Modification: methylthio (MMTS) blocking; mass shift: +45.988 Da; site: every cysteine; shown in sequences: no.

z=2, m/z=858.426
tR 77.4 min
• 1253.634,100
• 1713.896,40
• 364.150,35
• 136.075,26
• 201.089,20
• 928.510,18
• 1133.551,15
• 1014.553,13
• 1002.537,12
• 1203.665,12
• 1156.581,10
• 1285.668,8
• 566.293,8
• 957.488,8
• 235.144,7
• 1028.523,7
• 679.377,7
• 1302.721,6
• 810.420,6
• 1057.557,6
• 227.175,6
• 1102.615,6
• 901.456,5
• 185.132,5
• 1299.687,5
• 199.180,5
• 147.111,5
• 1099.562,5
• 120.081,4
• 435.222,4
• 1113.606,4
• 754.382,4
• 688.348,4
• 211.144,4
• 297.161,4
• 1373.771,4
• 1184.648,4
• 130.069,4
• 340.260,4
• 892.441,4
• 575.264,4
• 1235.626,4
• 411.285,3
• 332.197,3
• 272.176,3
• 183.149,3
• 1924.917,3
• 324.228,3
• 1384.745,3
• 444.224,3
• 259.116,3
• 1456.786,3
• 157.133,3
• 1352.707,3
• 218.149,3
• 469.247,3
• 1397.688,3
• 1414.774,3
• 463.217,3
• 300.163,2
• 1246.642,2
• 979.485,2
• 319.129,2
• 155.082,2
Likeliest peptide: AEYVPGAAFMLGFSQK
Probability: 0.99
Mods: none | Elemental formula: C80H118N18O22S | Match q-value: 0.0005 | Neutral mass: 1714.837 Da | Cleavage: one end was not made by the enzyme | Order not shown by the fragments: A1-E2, G12-Q15
What each peak is: 1253.63 -> y12 | 364.15 -> b3 | 136.08 -> Y immonium | 201.09 -> b2 | 1156.58 -> y11 | 566.29 -> y5 | 957.49 -> y8 | 1028.52 -> y9 | 679.38 -> y6 | 810.42 -> y7 | 147.11 -> y1 | 1099.56 -> y10 | 120.08 -> F immonium | 435.22 -> a4 | 575.26 -> int. PGAAFM | 1235.63 -> y12-H2O | 444.22 -> int. PGAAF | 1352.71 -> y13 | 463.22 -> b4 | 155.08 -> int. PG

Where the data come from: Species of origin: Acipenser baerii. The protease here was trypsin. MS/MS acquired on Orbitrap Exploris 480.